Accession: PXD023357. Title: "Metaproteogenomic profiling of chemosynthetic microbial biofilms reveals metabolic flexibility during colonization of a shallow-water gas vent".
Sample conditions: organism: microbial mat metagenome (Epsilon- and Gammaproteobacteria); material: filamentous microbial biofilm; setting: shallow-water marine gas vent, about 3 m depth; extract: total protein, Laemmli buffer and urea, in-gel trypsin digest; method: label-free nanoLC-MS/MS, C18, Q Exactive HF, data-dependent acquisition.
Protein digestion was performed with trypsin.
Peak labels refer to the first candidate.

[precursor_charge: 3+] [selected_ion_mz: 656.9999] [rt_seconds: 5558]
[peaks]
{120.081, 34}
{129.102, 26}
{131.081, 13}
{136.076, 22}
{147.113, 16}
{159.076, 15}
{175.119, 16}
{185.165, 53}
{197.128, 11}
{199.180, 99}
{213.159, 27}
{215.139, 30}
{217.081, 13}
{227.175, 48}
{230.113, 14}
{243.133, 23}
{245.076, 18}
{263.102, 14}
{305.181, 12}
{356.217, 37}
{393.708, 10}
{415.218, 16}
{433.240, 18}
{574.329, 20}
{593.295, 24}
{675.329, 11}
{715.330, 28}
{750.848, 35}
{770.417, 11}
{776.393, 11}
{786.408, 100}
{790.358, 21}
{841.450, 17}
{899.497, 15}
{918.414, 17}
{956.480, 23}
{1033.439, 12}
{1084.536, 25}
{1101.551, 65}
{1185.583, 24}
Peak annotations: 147.113: y1+ +K; 305.181: y3+ +TG; 433.240: y5+ +GA; 770.417: y8+ +ISH; 841.450: y9+ +A; 956.480: y10+ +D; 1084.536: y12+ +GA; 1185.583: y13+ +T; 593.295: y13++; 715.330: y15++ +N(deam)E; 750.848: y16++ +A; 227.175: b2+ +LI; 356.217: b3+ +E; 129.102: y1-H2O+; 199.180: a2+; 230.113: internal TGA
Best match: LIEIAN(deam)ETGADAISHGATGK
Assignment confidence: 0.95
Also possible: none
Chemical formula: C83H137N23O32
Precursor mass error: -1.1 ppm
Intensity explained: 44%
Bond coverage: 12 of 19
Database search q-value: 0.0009
Measured neutral mass: 1967.978 Da